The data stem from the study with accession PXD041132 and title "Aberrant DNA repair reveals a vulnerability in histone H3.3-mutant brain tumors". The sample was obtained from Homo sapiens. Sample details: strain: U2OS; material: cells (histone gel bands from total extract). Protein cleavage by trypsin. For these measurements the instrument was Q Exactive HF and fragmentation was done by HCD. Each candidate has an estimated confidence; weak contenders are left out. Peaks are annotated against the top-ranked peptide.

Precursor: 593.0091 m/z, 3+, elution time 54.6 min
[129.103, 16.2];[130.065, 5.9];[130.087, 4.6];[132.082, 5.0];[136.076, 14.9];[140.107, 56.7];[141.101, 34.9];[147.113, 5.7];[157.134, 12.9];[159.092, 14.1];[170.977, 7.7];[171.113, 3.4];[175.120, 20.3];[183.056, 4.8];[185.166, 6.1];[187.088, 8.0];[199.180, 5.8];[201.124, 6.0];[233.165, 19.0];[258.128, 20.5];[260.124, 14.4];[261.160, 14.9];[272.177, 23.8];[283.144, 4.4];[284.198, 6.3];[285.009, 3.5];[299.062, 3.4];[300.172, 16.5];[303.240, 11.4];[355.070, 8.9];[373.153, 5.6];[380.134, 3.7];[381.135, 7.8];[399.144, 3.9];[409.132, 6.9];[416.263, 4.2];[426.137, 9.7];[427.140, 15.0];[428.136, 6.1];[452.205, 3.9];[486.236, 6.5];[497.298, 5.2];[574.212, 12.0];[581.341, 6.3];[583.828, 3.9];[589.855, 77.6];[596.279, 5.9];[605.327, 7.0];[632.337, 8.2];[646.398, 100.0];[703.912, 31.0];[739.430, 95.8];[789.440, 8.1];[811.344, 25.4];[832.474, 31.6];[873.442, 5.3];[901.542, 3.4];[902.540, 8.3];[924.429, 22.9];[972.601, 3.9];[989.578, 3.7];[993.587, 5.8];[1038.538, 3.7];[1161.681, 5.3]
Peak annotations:
  175.12 y1
  589.86 y10^2+
  646.40 y11^2+
  703.91 y12^2+
  739.43 y13^2+
  832.47 y14^2+
  300.17 b2
  486.24 b4
  993.59 y8-17
  497.30 y8-17^2+
  1161.68 y10-17
  581.34 y10-17^2+
  272.18 a2
  373.15 WAD internal
  159.09 imm W
Possible identities: {"IWADIPAPK[Propionyl]RGEIVR": "long shot, 35%"}
Measured neutral mass: 1776.005 Da